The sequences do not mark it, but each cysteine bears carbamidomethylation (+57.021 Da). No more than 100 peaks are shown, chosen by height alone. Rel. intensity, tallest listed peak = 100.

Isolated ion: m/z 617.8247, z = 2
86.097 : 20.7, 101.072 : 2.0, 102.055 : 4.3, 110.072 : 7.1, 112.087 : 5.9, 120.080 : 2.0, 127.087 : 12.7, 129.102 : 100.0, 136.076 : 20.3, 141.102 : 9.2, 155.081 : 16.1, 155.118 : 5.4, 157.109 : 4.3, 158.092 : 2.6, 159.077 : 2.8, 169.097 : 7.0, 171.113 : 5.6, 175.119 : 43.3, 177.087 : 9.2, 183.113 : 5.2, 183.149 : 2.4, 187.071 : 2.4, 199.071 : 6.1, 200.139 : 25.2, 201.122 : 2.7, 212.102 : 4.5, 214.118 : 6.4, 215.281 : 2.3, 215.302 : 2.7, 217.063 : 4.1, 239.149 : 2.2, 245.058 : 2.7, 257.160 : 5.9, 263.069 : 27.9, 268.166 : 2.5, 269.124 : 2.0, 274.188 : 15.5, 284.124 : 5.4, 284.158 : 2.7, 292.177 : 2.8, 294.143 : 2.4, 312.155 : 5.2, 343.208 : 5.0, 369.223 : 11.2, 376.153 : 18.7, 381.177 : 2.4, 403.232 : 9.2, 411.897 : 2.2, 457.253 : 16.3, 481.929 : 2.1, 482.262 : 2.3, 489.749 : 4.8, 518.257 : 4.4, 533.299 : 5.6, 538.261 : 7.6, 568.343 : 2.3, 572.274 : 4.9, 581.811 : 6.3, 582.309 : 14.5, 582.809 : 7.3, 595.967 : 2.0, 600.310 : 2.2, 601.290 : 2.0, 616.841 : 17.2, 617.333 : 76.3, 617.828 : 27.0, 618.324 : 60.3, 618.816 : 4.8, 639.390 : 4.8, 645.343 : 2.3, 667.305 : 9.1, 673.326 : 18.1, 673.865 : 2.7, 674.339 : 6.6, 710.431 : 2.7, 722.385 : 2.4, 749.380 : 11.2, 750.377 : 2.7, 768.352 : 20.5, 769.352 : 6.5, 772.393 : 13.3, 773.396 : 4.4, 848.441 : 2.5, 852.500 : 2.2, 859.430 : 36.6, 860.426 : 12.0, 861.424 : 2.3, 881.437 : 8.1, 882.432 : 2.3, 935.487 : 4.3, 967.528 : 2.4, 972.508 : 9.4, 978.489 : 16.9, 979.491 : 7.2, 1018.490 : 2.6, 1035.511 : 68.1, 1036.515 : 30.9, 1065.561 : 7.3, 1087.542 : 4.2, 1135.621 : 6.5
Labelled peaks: y1+ +R (175.12), y4+ +TFD (538.26), y5+ +E (667.31), y6+ +T (768.35), y7+ +L (881.44), y8+ +P (978.49), y8++ (489.75), y9+ +G (1035.51), y9++ (518.26), y10++ +K (582.31), b2+ +AK (200.14), b3+ +G (257.16), b6+ +PLT (568.34), y1-H2O+ (157.11), y1-NH3+ (158.09), y9-NH3+ (1018.49), b2-NH3+ (183.11), b3-H2O+ (239.15), precursor++ (617.83), int(GPL) (268.17), imm(L/I) (86.10), imm(E) (102.06), imm(R-NH3) (112.09), imm(F) (120.08), y10++ iso1 (582.81), y6+ iso1 (769.35), y7+ iso1 (882.43), y8+ iso1 (979.49), y9+ iso1 (1036.52)
Plausible peptides: {"AKGPLTETFDR": 0.99}
Calculated monoisotopic mass: 1233.6354 Da; Bonds covered: 8 of 10; Source protein: Phosphoenolpyruvate carboxylase (argE, Q0RT35); Taxon: Frankia alni; Measured neutral mass: 1233.635 Da; Residues the ladder does not order: T8-D10
Likely also present: EGYGPGGPPADAAAAAKPPR (3+, m/z 617.31): b2+ (187.07), y3+ (369.22), y6+ (639.39), y7+ (710.43), y9+ (852.50), y10+ (967.53), y12+ (1135.62)

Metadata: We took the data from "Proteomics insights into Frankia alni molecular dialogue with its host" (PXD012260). Organism(s): Frankia alni ACN14a. Experimental condition: strain: ACN14a. Enzyme used for proteolysis: trypsin. What were the spectra measured on? Q Exactive.